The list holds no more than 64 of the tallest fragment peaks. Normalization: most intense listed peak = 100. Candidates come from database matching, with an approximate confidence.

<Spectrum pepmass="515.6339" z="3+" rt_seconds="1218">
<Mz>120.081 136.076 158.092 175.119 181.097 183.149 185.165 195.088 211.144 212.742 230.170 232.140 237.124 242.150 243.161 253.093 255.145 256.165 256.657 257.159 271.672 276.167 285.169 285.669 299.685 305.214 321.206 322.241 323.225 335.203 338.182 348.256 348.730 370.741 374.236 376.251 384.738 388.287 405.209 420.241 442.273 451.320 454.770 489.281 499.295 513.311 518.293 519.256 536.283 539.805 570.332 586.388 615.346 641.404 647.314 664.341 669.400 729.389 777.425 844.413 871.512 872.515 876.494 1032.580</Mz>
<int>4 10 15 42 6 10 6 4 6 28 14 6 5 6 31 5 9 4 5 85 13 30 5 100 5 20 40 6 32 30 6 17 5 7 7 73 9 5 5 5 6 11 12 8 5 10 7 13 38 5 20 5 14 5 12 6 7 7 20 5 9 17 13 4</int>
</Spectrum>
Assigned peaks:
175.119: y1
338.182: y2
536.283: y4
664.341: y5
777.425: y6
876.494: y7
1032.580: y9
376.251: b1
513.311: b2
257.159: b2^2
570.332: b3
285.669: b3^2
669.400: b4
335.203: b4^2
384.738: b5^2
158.092: y1-NH3
519.256: y4-NH3
647.314: y5-NH3
348.256: a1
641.404: a4
195.088: HG internal
242.150: IQ internal
256.165: GVV internal
136.076: immonium Y
305.214: cleaved tag
Candidate: (+304.21)-AHGVVIQPTYR
Conf.: confident
Calculated mass: 1543.8796 Da
Mass error: +0.2 ppm
Matched intensity: 58%
Bonds covered: 9 of 10
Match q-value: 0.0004
Source protein: Cd200 molecule (Cd200, A0A1W2Q5Z8)
Taxon: Rattus norvegicus
Order taken from the database: P8-T9

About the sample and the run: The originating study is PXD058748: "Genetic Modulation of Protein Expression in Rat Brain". The sample under study is from Rattus norvegicus. Recorded for this sample: material: whole brain. Digest: trypsin. Mass spectrometer Orbitrap Fusion, fragmentation HCD.